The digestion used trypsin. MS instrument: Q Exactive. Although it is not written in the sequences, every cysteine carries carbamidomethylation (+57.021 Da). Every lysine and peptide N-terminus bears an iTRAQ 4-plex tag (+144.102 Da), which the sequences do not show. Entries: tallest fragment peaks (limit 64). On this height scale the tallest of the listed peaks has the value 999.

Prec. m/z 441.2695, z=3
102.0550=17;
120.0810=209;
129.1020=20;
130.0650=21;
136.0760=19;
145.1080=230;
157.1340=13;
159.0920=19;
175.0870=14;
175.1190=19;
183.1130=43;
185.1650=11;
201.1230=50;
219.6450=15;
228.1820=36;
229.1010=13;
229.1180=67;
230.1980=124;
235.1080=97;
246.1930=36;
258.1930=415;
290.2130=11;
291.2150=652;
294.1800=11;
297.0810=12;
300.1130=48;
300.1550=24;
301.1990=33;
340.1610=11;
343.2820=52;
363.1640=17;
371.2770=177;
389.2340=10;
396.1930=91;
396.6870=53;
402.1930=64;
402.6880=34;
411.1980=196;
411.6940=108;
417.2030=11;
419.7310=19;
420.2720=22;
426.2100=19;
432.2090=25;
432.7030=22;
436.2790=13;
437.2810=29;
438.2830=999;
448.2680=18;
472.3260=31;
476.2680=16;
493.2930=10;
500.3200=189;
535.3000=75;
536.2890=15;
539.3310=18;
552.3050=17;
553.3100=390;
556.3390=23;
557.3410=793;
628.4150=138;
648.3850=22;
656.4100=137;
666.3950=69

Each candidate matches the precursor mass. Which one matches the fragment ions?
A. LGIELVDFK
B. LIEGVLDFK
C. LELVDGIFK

Answer: B (LIEGVLDFK). Ion types: b and y; matched: 6 for A, 11 for B and 5 for C.

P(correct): 99%
Peak annotations:
m/z 291.2150: y1 +K
m/z 438.2830: y2 +F
m/z 219.6450: y2^2
m/z 553.3100: y3 +D
m/z 666.3950: y4 +L
m/z 476.2680: y7^2 +EGV
m/z 258.1930: b1 +L
m/z 371.2770: b2 +I
m/z 500.3200: b3 +E
m/z 557.3410: b4 +G
m/z 656.4100: b5 +V
m/z 420.2720: y2-H2O
m/z 535.3000: y3-H2O
m/z 536.2890: y3-NH3
m/z 648.3850: y4-H2O
m/z 539.3310: b4-H2O
m/z 230.1980: a1
m/z 343.2820: a2
m/z 472.3260: a3
m/z 628.4150: a5
m/z 201.1230: internal LD-CO
m/z 229.1180: internal LD
m/z 300.1550: internal IEG
m/z 102.0550: Imm-E
m/z 120.0810: Imm-F
m/z 145.1080: cleaved tag